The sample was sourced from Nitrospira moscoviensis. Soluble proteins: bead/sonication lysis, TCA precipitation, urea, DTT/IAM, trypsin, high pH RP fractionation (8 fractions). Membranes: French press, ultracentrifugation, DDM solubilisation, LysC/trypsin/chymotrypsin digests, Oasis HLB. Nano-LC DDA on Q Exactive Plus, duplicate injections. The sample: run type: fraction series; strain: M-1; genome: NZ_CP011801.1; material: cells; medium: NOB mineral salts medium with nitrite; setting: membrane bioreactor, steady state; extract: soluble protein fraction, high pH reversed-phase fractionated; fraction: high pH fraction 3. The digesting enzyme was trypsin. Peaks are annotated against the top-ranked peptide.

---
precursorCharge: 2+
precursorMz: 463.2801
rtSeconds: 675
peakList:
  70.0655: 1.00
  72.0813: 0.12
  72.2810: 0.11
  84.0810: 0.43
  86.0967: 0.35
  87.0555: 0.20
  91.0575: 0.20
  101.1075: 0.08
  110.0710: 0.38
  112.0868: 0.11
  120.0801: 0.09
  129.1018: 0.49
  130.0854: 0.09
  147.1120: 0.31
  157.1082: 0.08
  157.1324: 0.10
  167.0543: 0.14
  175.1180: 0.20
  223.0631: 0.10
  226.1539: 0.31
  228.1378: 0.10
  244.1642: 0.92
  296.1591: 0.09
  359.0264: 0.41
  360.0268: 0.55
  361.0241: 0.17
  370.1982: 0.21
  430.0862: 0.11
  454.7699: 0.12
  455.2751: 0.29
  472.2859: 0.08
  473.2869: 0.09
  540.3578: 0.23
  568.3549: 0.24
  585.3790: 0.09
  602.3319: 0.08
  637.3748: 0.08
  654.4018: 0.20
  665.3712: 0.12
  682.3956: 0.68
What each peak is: 147.1120: y1 +K | 244.1642: y2 +P | 455.2751: b4 | 228.1378: b4²⁺ | 568.3549: b5 +L | 682.3956: b6 +N | 129.1018: y1-H2O | 130.0854: y1-NH3 | 226.1539: y2-H2O | 665.3712: b6-NH3 | 540.3578: a5 | 654.4018: a6 | 454.7699: prec-NH3²⁺ | 70.0655: imm(P) | 84.0810: imm(K-NH3) | 86.0967: imm(L/I) | 87.0555: imm(N) | 101.1075: imm(K) | 112.0868: imm(R-NH3)
Plausible peptides:
1. RGIQLNPK, very high
Modified residues: none; Precursor error: -5.2 ppm; Intensity explained: 64%; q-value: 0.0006; Observed mass: 924.546 Da; Residues the ladder does not order: R1-Q4